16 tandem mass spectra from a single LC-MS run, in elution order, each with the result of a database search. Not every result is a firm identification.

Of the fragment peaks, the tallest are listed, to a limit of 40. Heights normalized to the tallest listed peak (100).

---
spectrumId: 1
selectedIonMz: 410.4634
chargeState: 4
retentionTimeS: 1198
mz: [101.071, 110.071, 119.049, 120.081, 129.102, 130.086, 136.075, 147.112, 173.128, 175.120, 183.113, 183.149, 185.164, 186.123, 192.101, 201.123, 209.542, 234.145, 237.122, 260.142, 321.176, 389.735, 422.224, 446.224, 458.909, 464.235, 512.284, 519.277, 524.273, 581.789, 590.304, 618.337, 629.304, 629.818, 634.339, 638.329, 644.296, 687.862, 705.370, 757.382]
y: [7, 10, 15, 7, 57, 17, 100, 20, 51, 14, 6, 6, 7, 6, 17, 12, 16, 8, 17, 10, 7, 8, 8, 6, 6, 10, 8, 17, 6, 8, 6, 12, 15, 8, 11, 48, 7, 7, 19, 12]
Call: YTVLDREDKPTSSK - very strong
Modified residues: none
Molecular formula: C70H115N19O26
Calculated monoisotopic mass: 1637.8261 Da
Bonds covered: 10 of 13
Neutral mass: 1637.824 Da
Assignments: immonium Y at 136.075 | y1-H2O+ at 129.102 | int TV-CO at 173.128 | y11++ at 638.329 | y1+ at 147.112 | y5+ at 519.277 | y1-NH3+ at 130.086 | a2+ at 237.122 | int TV at 201.123 | y5++ at 260.142 | y2+ at 234.145 | y11-NH3++ at 629.818 | y10++ at 581.789 | y4+ at 422.224 | y3+ at 321.176 | y12++ at 687.862 | y8++ at 446.224 | int TV-H2O at 183.113 | y12+++ at 458.909 | y9++ at 524.273

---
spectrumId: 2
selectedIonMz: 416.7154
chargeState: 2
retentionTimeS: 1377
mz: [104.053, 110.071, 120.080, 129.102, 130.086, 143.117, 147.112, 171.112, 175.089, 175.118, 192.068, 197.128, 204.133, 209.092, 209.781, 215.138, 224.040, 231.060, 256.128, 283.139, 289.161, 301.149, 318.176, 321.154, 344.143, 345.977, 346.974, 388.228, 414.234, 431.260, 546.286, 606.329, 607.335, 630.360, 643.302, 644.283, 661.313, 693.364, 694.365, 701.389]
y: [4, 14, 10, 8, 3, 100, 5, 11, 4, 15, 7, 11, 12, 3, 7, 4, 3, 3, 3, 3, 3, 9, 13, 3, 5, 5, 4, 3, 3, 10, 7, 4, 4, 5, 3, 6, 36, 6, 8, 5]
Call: GIDDLNGK isolated at M+1 - very strong
Modified residues: none
Molecular formula: C34H58N10O14
Calculated monoisotopic mass: 830.4134 Da
Bonds covered: 6 of 7
Neutral mass: 831.416 Da (M+1 peak)
Assignments: a2+ at 143.117 | y6+ at 661.313 | y3+ at 318.176 | y2+ at 204.133 | b2+ at 171.112 | y4+ at 431.260 | y3-NH3+ at 301.149 | y1-H2O+ at 129.102 | y5+ at 546.286 | y6-NH3+ at 644.283 | int IDD at 344.143 | y1+ at 147.112 | int DD at 231.060 | y4-NH3+ at 414.234 | y6-H2O+ at 643.302 | y1-NH3+ at 130.086

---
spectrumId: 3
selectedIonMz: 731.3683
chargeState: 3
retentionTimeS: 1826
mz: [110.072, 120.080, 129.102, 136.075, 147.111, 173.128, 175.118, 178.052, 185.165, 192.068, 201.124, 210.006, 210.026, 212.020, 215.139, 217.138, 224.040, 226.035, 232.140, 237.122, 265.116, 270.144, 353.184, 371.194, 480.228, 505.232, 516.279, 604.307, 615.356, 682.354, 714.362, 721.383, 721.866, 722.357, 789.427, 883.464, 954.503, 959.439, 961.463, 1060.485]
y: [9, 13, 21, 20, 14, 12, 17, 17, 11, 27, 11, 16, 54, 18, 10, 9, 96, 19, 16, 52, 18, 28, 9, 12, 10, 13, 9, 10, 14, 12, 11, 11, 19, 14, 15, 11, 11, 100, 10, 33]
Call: TYFAGDQQTLLAN[Deamidated]GTHTKPK - weak
Neutral mass: 2191.083 Da
Assignments: a2+ at 237.122 | y1-H2O+ at 129.102 | immonium Y at 136.075 | b2+ at 265.116 | y1+ at 147.111 | immonium F at 120.080 | y8+ at 883.464 | y9+ at 954.503 | immonium H at 110.072

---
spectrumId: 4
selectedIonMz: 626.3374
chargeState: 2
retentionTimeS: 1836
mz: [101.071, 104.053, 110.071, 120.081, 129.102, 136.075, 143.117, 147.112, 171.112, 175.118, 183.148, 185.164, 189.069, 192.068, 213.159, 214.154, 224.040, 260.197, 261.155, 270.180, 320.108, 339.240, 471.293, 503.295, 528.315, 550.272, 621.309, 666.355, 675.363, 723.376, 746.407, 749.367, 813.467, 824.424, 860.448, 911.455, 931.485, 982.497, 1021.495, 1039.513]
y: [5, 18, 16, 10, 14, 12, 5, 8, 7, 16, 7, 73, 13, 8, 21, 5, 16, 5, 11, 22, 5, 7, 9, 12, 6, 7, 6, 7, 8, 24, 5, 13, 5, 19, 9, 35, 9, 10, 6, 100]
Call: VIGASTGYGLASR - very strong
Modified residues: none
Molecular formula: C54H90N16O18
Calculated monoisotopic mass: 1250.6619 Da
Bonds covered: 8 of 12
Neutral mass: 1250.660 Da
Assignments: y11+ at 1039.513 | a2+ at 185.164 | y9+ at 911.455 | y7+ at 723.376 | b3+ at 270.180 | b2+ at 213.159 | y8+ at 824.424 | y1+ at 175.118 | immonium Y at 136.075 | y5+ at 503.295 | y10+ at 982.497 | y6+ at 666.355 | int IG at 171.112 | y11-H2O+ at 1021.495 | int IG-CO at 143.117

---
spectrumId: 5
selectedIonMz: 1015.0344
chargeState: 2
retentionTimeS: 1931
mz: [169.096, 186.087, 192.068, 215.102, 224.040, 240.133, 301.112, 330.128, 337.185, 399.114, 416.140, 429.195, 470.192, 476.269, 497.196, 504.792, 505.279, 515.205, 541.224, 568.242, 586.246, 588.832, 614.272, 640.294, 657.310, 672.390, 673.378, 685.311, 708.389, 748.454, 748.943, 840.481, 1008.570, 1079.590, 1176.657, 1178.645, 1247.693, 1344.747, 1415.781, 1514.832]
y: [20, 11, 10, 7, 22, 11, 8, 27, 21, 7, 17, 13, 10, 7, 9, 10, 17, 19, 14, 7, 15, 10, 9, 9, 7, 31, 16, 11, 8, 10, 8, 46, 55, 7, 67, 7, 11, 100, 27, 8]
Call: GQDDVVAPAPAPAPAPVVETK - very strong
Modified residues: none
Molecular formula: C90H145N23O30
Calculated monoisotopic mass: 2028.0528 Da
Bonds covered: 13 of 20
Neutral mass: 2028.054 Da
Assignments: y14+ at 1344.747 | y12+ at 1176.657 | y10+ at 1008.570 | y8+ at 840.481 | y6+ at 672.390 | int DDV at 330.128 | y15+ at 1415.781 | int APAP at 337.185 | int AP at 169.096 | b5+ at 515.205 | b4+ at 416.140 | int DDVV at 429.195 | b7+ at 685.311 | y13+ at 1247.693 | b2+ at 186.087 | int APA at 240.133 | y10++ at 504.792 | y12++ at 588.832 | b5-H2O+ at 497.196 | b6+ at 614.272 | b3+ at 301.112 | y16+ at 1514.832 | y15++ at 708.389 | int DV at 215.102 | y11+ at 1079.590 | b4-NH3+ at 399.114 | y4+ at 476.269

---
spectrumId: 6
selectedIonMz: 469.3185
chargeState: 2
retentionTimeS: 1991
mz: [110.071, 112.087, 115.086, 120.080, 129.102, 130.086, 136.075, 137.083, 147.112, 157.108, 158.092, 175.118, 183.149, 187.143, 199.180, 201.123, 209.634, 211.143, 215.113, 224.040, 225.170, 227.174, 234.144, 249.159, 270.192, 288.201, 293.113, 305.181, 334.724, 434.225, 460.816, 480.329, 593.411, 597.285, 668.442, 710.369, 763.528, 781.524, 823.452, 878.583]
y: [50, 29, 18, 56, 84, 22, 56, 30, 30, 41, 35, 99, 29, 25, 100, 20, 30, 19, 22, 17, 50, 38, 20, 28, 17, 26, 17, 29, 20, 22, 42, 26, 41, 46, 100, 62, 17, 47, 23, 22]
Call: RIPLIIGR - very strong
Modified residues: none
Molecular formula: C43H80N14O9
Calculated monoisotopic mass: 936.6233 Da
Bonds covered: 5 of 7
Neutral mass: 936.622 Da
Assignments: y6+ at 668.442 | y1+ at 175.118 | y7+ at 781.524 | b5+ at 593.411 | y1-H2O+ at 157.108 | y1-NH3+ at 158.092 | immonium R-NH3 at 112.087 | b5-H2O++ at 288.201 | b4+ at 480.329 | y2-NH3+ at 215.113 | y6++ at 334.724 | b2+ at 270.192

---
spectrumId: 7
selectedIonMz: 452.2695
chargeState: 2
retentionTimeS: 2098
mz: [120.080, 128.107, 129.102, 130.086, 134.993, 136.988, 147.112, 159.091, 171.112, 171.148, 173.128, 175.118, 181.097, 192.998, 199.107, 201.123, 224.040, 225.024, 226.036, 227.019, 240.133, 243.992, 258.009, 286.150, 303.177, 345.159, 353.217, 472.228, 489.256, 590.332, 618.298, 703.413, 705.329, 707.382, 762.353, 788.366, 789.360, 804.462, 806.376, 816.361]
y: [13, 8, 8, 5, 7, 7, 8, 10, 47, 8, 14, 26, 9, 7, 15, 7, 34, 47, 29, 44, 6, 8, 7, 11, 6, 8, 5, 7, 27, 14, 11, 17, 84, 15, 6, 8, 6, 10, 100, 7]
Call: VTLGC[+71.0371]LVK - strong
Neutral mass: 902.524 Da
Assignments: y6+ at 703.413 | a2+ at 173.128 | y5+ at 590.332 | y7+ at 804.462 | y1+ at 147.112 | y1-H2O+ at 129.102 | b2+ at 201.123 | y1-NH3+ at 130.086 | b4-H2O+ at 353.217

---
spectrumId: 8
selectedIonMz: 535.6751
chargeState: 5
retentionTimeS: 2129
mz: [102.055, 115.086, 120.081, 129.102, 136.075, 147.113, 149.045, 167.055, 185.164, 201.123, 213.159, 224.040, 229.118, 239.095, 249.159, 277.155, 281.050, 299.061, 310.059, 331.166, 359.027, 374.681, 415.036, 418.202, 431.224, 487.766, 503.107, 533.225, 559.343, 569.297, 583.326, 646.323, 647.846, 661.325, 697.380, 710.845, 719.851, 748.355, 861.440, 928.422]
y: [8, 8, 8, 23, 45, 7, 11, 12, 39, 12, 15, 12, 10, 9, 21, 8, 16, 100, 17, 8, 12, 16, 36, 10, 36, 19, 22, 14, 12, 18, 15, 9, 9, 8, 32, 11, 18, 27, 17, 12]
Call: PGSIKPHTQFESEVYILSKDEGGR - strong
Modified residues: none
Molecular formula: C118H184N32O39
Calculated monoisotopic mass: 2673.3398 Da
Bonds covered: 8 of 23
Neutral mass: 2673.339 Da
Assignments: immonium Y at 136.075 | y8++ at 431.224 | y7+ at 748.355 | y9++ at 487.766 | y10++ at 569.297 | b13++ at 719.851 | y8+ at 861.440 | y7++ at 374.681 | y5+ at 533.225 | b13-H2O++ at 710.845 | y4+ at 418.202 | b12-H2O++ at 646.323 | immonium E at 102.055 | immonium F at 120.081 | y6+ at 661.325 | y6++ at 331.166

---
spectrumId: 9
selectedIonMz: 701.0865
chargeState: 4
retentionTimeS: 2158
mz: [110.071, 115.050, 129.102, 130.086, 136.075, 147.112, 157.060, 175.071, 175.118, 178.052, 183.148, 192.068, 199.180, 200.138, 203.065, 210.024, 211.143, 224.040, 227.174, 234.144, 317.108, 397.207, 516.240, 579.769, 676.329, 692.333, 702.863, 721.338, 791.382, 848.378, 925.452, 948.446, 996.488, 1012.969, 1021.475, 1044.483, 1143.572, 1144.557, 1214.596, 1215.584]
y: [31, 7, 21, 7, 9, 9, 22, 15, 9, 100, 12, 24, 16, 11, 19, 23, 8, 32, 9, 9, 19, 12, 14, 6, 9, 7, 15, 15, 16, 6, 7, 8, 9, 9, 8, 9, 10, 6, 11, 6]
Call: SDNLPLHEN[Deamidated]GMQIHAFAGDKEVYSK - strong
Modified residues: deamidation on N9
Molecular formula: C122H185N33O41S
Calculated monoisotopic mass: 2800.3126 Da
Bonds covered: 14 of 24
Neutral mass: 2800.317 Da
Assignments: immonium H at 110.071 | y1-H2O+ at 129.102 | b3+ at 317.108 | b2+ at 203.065 | y21+++ at 791.382 | y19+++ at 721.338 | a2+ at 175.071 | y3+ at 397.207 | y11+ at 1214.596 | y10+ at 1143.572 | y1+ at 147.112 | y2+ at 234.144 | y9+ at 996.488 | immonium Y at 136.075 | y12++ at 676.329 | y18++ at 1012.969 | y17++ at 948.446 | y1-NH3+ at 130.086 | y8+ at 925.452

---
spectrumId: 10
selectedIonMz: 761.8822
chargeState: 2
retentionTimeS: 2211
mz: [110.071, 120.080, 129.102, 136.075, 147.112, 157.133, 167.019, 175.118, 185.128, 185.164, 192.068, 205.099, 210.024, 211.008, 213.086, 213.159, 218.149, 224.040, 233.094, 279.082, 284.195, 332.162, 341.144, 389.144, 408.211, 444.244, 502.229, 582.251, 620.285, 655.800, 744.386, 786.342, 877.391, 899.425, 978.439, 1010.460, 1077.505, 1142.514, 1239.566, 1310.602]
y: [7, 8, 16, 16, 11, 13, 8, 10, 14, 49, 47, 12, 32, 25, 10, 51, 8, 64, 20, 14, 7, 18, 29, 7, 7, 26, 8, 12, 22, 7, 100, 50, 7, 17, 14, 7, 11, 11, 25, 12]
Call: VIAPDQIGFC[+71.0371]SSSK - strong
Neutral mass: 1521.750 Da
Assignments: b2+ at 213.159 | y7+ at 786.342 | a2+ at 185.164 | int PDQ at 341.144 | y11+ at 1239.566 | y11++ at 620.285 | y8+ at 899.425 | y1-H2O+ at 129.102 | y12+ at 1310.602 | y5+ at 582.251 | y1+ at 147.112 | y10+ at 1142.514 | immonium F at 120.080 | y9-NH3+ at 1010.460 | y12++ at 655.800 | b3+ at 284.195 | y4+ at 408.211

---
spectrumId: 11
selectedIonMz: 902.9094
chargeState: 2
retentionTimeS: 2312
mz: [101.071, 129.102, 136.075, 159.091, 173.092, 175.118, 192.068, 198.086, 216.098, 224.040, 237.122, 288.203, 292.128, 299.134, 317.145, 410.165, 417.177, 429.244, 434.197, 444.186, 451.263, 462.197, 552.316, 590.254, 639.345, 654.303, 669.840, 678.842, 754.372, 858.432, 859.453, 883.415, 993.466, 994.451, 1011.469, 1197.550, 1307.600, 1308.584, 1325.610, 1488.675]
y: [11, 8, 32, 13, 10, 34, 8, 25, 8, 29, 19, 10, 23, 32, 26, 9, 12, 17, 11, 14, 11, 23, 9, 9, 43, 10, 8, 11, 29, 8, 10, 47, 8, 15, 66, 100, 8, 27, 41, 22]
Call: GSATYQWQEDSTYIR - very strong
Modified residues: none
Molecular formula: C79H113N21O28
Calculated monoisotopic mass: 1803.8064 Da
Bonds covered: 12 of 14
Neutral mass: 1803.804 Da
Assignments: y9+ at 1197.550 | y8+ at 1011.469 | y7+ at 883.415 | y5+ at 639.345 | y10+ at 1325.610 | y1+ at 175.118 | immonium Y at 136.075 | b4-H2O+ at 299.134 | y6+ at 754.372 | y10-NH3+ at 1308.584 | b4+ at 317.145 | b3-H2O+ at 198.086 | b5-H2O+ at 462.197 | int YQ at 292.128 | y11+ at 1488.675 | y8-NH3+ at 994.451 | int WQE at 444.186 | immonium W at 159.091 | immonium Q at 101.071 | y3+ at 451.263 | y2+ at 288.203 | int AT at 173.092 | y10-H2O++ at 654.303 | y4+ at 552.316 | b6-H2O+ at 590.254 | y8-H2O+ at 993.466 | y10-H2O+ at 1307.600 | b3+ at 216.098

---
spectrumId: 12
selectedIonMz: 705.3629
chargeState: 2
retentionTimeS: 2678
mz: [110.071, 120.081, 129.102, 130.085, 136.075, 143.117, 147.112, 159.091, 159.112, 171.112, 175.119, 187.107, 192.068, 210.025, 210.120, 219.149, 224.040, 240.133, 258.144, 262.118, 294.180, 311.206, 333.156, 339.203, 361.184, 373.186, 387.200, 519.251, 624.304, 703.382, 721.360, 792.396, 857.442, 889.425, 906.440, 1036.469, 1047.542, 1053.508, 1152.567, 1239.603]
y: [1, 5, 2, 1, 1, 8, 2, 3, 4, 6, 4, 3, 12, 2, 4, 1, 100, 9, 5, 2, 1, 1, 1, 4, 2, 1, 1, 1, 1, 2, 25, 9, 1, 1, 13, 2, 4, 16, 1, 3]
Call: GISVFNAPFSNTR - moderate
Neutral mass: 1408.711 Da
Assignments: y6+ at 721.360 | y9+ at 1053.508 | y8+ at 906.440 | y7+ at 792.396 | b3-H2O+ at 240.133 | a2+ at 143.117 | b2+ at 171.112 | immonium F at 120.081 | b3+ at 258.144 | y1+ at 175.119 | int SV-CO at 159.112 | b4-H2O+ at 339.203 | y11+ at 1239.603 | int SV at 187.107 | y6++ at 361.184 | int FN at 262.118 | y10+ at 1152.567 | y5+ at 624.304 | int FNA at 333.156

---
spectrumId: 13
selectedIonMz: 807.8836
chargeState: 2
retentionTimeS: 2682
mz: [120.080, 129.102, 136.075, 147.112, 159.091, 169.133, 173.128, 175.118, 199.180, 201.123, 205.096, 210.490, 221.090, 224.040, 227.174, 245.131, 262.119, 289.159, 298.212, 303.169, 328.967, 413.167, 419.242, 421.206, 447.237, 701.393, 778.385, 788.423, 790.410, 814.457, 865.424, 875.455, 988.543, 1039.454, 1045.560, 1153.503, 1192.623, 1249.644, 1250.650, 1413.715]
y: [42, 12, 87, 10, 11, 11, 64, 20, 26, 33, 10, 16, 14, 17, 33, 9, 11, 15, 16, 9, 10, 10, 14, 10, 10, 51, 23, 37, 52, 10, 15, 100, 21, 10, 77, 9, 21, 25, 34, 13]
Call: LLAYN[+0.9840]C[+71.0371]SPSFNWK - weak; LLAYNC[+71.0371]SPSFNWK isolated at M+1 - very weak
Neutral mass: 1613.753 Da
Assignments (top candidate): immonium Y at 136.075 | immonium F at 120.080 | b2+ at 227.174 | a2+ at 199.180 | y6+ at 778.385 | b3+ at 298.212 | y7+ at 865.424 | y1-H2O+ at 129.102 | immonium W at 159.091 | y1+ at 147.112 | y8+ at 1039.454 | y3+ at 447.237

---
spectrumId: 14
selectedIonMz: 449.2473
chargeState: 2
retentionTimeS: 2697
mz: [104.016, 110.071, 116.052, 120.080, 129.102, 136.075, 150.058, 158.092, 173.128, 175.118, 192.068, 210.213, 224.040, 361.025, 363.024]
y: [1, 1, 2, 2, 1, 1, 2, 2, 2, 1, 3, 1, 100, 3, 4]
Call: HIALLEAM - weak
Neutral mass: 896.480 Da
Assignments: y1+ at 150.058 | immonium H at 110.071

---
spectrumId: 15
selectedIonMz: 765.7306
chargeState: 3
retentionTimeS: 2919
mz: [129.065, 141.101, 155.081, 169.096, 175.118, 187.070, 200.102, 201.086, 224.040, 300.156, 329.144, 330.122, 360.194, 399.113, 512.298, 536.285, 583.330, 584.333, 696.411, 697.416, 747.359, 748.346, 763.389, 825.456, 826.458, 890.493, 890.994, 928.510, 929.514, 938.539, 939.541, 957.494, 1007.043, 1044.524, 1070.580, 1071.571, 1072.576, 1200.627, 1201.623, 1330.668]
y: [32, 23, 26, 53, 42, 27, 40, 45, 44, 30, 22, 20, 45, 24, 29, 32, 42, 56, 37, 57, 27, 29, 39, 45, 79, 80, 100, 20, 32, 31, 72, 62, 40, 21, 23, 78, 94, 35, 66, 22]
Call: GELLDQLPAAELAQATHPYTR isolated at M+1 - strong
Modified residues: none
Molecular formula: C101H160N28O33
Calculated monoisotopic mass: 2293.1703 Da
Bonds covered: 6 of 20
Neutral mass: 2294.170 Da (M+1 peak)
Assignments: y1+ at 175.118 | y14++ at 763.389 | y4+ at 536.285 | b3+ at 300.156 | b2+ at 187.070 | y9+ at 1044.524

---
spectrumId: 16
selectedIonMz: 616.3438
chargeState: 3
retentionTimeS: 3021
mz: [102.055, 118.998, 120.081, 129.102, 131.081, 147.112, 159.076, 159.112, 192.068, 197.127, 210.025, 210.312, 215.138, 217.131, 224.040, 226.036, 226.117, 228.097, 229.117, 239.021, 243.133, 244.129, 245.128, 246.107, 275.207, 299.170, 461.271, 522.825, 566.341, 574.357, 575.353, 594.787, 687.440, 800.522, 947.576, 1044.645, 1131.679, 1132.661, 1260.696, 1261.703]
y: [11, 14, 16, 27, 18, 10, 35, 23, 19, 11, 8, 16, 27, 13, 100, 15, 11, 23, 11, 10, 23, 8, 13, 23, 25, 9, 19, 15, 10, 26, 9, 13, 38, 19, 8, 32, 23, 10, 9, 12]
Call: TGSVELESPFILLADKK - very strong
Modified residues: none
Molecular formula: C84H139N19O27
Calculated monoisotopic mass: 1846.0088 Da
Bonds covered: 10 of 16
Neutral mass: 1846.010 Da
Assignments: y6+ at 687.440 | b2+ at 159.076 | y9+ at 1044.645 | y1-H2O+ at 129.102 | int EL-CO at 215.138 | y5+ at 574.357 | y2+ at 275.207 | int EL at 243.133 | b3-H2O+ at 228.097 | y10+ at 1131.679 | b3+ at 246.107 | y4+ at 461.271 | y7+ at 800.522 | a2+ at 131.081 | immonium F at 120.081 | y9++ at 522.825 | int PF at 245.128 | int PF-CO at 217.131 | int VE at 229.117 | immonium E at 102.055 | y1+ at 147.112 | y10++ at 566.341 | int DK at 244.129

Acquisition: Digestion protease: trypsin. Acquisition was done on Q Exactive HF.